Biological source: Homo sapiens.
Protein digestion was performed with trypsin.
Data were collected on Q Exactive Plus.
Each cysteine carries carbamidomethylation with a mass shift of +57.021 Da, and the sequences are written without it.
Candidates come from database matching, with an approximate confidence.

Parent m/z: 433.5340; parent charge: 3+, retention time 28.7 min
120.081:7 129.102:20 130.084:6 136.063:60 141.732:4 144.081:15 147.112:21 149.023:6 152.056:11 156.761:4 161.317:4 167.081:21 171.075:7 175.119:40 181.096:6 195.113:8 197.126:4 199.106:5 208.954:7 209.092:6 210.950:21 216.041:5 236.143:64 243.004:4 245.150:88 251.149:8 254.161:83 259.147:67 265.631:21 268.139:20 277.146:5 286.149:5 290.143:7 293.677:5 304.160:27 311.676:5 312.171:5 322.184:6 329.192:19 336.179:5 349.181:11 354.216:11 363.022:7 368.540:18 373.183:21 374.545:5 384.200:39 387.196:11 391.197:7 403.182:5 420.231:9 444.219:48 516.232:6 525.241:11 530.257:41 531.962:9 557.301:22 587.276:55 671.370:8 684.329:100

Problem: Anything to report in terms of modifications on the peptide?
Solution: Yes, phosphorylation on S4.

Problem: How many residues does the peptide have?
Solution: 11 residues in total.

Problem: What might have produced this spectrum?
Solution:
1. RPPS(ph)PPGPEER - 0.99

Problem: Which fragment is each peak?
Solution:
ion	m/z
y(1)	175.119
int(PP)	195.113
b(2)	254.161
b(5)-98^2+	259.147
y(4)^2+	265.631
y(2)-18	286.149
y(2)	304.160
y(7)^2+	391.197
b(4)-98	420.231
y(4)	530.257
y(5)	587.276
y(6)	684.329

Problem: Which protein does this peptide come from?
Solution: Capping protein-inhibiting regulator of actin dynamics (CRACD, Q6ZU35), residues 1014 to 1024.